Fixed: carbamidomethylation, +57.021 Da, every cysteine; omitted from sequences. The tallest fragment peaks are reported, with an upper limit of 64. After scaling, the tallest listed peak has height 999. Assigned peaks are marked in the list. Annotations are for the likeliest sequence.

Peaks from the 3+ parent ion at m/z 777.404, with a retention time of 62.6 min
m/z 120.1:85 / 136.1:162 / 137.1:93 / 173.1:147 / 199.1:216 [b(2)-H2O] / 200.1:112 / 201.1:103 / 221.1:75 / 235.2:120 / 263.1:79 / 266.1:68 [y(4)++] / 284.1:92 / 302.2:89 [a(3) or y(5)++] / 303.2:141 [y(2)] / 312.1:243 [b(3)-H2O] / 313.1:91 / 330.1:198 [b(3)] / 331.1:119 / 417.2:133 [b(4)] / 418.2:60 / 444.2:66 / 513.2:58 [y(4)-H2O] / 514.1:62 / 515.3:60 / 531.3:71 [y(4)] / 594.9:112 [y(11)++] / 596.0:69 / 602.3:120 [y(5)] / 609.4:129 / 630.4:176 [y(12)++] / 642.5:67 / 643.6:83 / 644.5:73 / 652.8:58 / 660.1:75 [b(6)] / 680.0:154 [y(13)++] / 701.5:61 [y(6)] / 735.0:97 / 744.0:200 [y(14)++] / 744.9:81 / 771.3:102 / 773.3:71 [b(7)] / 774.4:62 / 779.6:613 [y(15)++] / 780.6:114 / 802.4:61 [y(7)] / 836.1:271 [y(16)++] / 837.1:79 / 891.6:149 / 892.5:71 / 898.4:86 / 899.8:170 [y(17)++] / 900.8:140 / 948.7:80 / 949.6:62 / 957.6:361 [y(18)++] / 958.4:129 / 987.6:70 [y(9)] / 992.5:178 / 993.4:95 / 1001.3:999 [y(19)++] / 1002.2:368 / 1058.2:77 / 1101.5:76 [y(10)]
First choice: (+42.01)-SSLSDQLAQVASNNATVALDRK
Match probability: 0.99
Molecular formula: C96H164N30O37; Backbone bonds with an ion: 16 of 21; Measured neutral mass: 2329.190 Da; Residues the ladder does not order: S1-L3, N14-A15, L19-D20, R21-K22

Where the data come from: Source species: Saccharomyces cerevisiae. Conditions of this sample: material: chromatin fraction. enzyme=trypsin. Run on Orbitrap Fusion, fragmented with HCD. Fragment tolerance: 0.5 m/z.